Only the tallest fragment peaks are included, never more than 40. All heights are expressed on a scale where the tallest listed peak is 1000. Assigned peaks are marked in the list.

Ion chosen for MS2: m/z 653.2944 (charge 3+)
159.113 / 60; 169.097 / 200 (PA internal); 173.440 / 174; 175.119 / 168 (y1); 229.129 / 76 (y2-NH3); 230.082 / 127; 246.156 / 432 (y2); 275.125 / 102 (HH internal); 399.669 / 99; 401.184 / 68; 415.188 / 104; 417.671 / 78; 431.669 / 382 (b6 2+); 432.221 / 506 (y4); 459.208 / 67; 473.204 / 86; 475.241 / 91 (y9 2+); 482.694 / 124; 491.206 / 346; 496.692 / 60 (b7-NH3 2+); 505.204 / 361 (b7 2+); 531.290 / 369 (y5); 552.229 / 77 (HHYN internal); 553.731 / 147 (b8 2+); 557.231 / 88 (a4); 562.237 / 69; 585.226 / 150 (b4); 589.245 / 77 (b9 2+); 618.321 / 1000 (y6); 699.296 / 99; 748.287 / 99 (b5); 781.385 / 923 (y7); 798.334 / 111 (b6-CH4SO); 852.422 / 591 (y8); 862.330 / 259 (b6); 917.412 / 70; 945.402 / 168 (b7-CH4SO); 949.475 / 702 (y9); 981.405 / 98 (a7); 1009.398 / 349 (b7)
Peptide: YM(+15.99)HHYNFPAYSVGEAR
Confidence: 80%
Competing matches: YMHH(+15.99)YNFPAYSVGEAR, 10%; YMH(+15.99)HYNFPAYSVGEAR, 10%
From protein: Polyribonucleotide nucleotidyltransferase (pnp, Q18BI4); Location: 378-393; Taxon: Clostridioides difficile

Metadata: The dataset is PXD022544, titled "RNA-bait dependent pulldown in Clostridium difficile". Sample from Clostridioides difficile 630. Sample conditions: strain: 630; material: cell lysate; extract: RNA-bait pull-down eluate (streptavidin beads). Proteolysis was carried out with trypsin. Instrument: Orbitrap Fusion, HCD.